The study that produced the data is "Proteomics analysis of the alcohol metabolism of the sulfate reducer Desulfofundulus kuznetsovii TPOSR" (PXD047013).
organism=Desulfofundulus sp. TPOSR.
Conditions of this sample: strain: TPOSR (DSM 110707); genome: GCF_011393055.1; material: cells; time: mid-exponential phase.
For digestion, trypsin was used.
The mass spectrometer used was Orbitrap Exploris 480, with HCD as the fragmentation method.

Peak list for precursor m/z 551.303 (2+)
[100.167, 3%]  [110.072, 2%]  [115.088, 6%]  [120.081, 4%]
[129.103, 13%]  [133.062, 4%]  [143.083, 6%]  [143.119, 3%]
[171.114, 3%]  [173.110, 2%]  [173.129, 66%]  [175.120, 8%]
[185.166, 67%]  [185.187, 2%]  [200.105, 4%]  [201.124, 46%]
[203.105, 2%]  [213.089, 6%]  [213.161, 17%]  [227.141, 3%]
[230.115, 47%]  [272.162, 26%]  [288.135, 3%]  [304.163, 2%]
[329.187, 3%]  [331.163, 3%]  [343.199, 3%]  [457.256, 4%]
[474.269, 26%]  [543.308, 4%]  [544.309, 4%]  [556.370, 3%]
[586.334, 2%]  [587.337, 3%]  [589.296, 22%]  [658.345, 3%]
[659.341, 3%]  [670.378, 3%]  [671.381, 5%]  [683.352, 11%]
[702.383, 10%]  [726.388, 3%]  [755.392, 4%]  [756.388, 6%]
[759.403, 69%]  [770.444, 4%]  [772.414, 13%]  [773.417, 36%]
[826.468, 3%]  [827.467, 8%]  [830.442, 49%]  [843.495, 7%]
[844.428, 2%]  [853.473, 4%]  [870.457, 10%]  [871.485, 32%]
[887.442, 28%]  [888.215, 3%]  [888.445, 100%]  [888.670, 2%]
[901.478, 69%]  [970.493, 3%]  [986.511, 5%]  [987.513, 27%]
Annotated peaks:
175.120: y1 +R
304.163: y2 +E
474.269: y4 +GI
589.296: y5 +D
702.383: y6 +L
759.403: y7 +G
830.442: y8 +A
901.478: y9 +A
201.124: b2 +SL
272.162: b3 +A
343.199: b4 +A
173.129: a2
115.088: internal AA-CO
143.083: internal AA
143.119: internal GL-CO
171.114: internal GL
200.105: internal AAG
Call: SLAAGLDGIER
Certainty: confident, 99%
Modified residues: none
Theoretical neutral mass: 1100.5826 Da
Matched intensity: 44%
Cleavages seen: 8 of 10
Precursor neutral mass: 1100.591 Da
Cleavage: one end was not made by the enzyme
Residues the ladder does not order: S1-L2, G8-I9